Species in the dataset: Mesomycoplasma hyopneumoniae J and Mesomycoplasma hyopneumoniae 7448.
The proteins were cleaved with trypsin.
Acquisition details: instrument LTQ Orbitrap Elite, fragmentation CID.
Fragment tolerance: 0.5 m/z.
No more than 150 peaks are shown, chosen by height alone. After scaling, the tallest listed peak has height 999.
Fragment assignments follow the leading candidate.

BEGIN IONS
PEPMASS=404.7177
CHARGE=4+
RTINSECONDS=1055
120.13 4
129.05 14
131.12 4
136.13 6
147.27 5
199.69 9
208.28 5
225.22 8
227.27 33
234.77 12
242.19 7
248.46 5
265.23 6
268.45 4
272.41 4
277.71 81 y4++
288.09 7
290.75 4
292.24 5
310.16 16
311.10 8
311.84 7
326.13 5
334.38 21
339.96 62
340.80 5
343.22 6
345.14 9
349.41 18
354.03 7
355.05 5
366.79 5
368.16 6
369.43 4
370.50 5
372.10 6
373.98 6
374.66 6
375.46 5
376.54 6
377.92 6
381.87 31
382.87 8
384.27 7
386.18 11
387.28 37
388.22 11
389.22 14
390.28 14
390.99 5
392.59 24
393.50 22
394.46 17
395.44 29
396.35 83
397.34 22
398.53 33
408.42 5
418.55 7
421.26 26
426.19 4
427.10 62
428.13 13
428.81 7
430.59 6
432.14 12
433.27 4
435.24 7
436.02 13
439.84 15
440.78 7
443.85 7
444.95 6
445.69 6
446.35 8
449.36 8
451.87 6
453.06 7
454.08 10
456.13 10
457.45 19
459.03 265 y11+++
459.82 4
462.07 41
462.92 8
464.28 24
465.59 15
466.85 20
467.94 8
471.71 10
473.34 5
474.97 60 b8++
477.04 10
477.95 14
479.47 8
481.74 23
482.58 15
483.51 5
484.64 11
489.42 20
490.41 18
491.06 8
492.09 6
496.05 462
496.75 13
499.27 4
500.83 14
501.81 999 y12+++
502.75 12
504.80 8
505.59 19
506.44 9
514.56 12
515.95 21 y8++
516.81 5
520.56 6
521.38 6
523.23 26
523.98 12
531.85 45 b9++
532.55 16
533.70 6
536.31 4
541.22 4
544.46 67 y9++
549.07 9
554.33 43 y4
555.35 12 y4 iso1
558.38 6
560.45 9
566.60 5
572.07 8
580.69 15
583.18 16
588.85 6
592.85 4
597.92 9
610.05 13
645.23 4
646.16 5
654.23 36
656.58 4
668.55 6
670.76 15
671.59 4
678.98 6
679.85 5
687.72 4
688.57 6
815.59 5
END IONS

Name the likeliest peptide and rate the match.
1) LQRMGSKFNPFYK (99%)